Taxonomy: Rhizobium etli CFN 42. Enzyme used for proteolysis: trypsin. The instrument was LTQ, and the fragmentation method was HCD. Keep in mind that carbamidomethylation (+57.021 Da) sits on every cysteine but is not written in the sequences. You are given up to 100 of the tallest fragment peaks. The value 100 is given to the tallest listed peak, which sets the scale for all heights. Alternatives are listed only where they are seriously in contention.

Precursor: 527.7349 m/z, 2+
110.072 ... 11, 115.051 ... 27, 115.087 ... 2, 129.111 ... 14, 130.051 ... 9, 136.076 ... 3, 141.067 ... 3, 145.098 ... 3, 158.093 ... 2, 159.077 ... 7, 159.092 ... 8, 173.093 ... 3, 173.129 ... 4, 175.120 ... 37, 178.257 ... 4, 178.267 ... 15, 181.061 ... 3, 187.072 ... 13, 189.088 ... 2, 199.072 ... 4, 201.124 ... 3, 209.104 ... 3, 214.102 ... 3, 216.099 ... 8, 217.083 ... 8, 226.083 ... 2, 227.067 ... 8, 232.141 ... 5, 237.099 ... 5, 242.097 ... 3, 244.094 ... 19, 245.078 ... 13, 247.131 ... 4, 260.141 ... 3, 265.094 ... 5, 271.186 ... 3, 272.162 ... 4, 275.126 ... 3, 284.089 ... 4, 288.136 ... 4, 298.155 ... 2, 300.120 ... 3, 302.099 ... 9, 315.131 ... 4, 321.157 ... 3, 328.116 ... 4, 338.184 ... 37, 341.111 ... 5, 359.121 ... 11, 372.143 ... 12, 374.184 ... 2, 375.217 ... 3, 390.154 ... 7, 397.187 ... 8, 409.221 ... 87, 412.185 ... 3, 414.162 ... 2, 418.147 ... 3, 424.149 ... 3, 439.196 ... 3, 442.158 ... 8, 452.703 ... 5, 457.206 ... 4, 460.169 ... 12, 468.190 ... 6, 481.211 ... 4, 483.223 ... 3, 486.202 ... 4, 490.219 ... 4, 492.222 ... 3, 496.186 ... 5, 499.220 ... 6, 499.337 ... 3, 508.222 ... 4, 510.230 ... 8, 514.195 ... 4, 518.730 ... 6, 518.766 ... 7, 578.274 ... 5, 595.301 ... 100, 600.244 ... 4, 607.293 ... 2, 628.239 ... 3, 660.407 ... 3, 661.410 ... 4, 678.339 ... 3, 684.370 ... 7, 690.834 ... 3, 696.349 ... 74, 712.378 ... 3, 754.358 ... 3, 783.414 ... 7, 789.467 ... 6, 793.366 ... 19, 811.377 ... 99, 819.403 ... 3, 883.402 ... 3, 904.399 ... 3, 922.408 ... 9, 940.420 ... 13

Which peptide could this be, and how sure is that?
1. GGEDTWAYR (high)

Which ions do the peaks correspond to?
595.301 y4 | 811.377 y6 | 409.221 y3 | 696.349 y5 | 175.120 y1 | 338.184 y2 | 115.051 b2 | 244.094 b3 | 793.366 y6-H2O | 940.420 y7 | 245.078 internal ED | 187.072 internal GE | 460.169 b5 | 359.121 b4 | 922.408 y7-H2O | 302.099 internal GED | 397.187 y6-H2O^2 | 159.092 Imm-W | 217.083 internal DT | 442.158 b5-H2O | 216.099 a3 | 227.067 internal ED-H2O | 159.077 internal GE-CO | 499.220 y8^2 | 518.730 prec-H2O^2 | 341.111 b4-H2O | 578.274 y4-NH3 | 199.072 internal DT-H2O | 284.089 internal GED-H2O | 288.136 internal TW | 490.219 y8-H2O^2 | 678.339 y5-H2O | 628.239 b6-H2O | 136.076 Imm-Y | 321.157 y2-NH3 | 260.141 internal TW-CO | 158.093 y1-NH3 | 298.155 y4^2 | 226.083 b3-H2O | 189.088 internal DT-CO